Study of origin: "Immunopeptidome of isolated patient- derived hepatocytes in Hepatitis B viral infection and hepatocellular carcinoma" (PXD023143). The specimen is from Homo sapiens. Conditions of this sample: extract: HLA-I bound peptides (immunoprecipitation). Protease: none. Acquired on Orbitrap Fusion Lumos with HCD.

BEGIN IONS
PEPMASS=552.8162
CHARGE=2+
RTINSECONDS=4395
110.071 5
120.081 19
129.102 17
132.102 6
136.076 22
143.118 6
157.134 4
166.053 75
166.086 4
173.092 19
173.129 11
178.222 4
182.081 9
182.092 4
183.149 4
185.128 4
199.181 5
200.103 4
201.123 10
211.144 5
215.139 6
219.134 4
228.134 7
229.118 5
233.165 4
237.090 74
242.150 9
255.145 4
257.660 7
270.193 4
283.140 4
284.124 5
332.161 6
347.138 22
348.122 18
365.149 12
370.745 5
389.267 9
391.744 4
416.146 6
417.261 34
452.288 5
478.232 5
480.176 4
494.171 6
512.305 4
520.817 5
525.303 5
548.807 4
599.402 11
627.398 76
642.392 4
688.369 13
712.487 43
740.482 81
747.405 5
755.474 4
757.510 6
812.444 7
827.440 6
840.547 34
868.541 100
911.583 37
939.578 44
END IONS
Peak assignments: {"120.081": "immonium F", "166.053": "y1", "173.092": "y2-64", "183.149": "int. PL-28", "200.103": "int. QA", "211.144": "int. PL", "237.090": "y2", "242.150": "int. IQ", "257.660": "b4^2", "270.193": "b2", "347.138": "y3-18", "348.122": "y3-17", "365.149": "y3", "370.745": "b6^2", "389.267": "a3", "417.261": "b3", "452.288": "int. PLIQ", "478.232": "y4", "520.817": "parent-64^2", "599.402": "a5", "627.398": "b5", "688.369": "y6", "712.487": "a6", "740.482": "b6", "840.547": "a7", "868.541": "b7", "911.583": "a8", "939.578": "b8"}
Sequence: RLFPLIQAM[+15.9949]
Chance of being right: 0.99
Molecular formula: C51H85N13O12S
Error: +1.5 ppm
Share of listed intensity explained: 78%
Backbone bonds with an ion: 7 of 8
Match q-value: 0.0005
Measured neutral mass: 1103.618 Da
Order taken from the database: R1-L2